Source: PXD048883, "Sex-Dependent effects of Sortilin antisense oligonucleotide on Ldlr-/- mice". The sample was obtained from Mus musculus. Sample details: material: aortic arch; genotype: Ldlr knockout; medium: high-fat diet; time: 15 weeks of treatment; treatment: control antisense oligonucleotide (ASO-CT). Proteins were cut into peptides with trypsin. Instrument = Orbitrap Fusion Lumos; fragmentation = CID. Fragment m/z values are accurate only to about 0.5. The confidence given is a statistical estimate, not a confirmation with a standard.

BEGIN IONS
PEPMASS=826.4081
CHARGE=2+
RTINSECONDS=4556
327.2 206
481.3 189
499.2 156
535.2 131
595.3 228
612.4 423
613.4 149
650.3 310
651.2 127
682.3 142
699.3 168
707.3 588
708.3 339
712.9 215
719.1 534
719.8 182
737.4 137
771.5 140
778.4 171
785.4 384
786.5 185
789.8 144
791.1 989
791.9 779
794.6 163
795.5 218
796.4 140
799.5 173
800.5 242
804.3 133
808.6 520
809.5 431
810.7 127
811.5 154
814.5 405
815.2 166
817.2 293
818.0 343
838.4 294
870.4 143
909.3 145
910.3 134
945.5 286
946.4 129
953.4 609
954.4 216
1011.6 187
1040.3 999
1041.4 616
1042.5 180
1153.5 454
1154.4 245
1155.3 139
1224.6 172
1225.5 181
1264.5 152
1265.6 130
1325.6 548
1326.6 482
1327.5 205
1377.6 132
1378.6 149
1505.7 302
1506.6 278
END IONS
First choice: NLVTALSDMGDM[Oxidation]LQK (confident, 99%)
Theoretical neutral mass: 1650.7957 Da | Matched intensity: 56% | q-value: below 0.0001
Peak labels:
ion	m/z
b3	327.2
b5-H2O	481.3
b5	499.2
y4	535.2
b6-NH3	595.3
b6	612.4
b6 isotope	613.4
y5	650.3
y5 isotope	651.2
b7-NH3	682.3
b7	699.3
y6	707.3
y6 isotope	708.3
y13^2	712.9
b8	814.5
prec-H2O^2	817.2
y7	838.4
b9	945.5
b9 isotope	946.4
y8	953.4
y8 isotope	954.4
y9	1040.3
y9 isotope	1041.4
y10	1153.5
y10 isotope	1154.4
y11	1224.6
b12	1264.5
b12 isotope	1265.6
y12	1325.6
y12 isotope	1326.6
b13	1377.6
b14	1505.7
b14 isotope	1506.6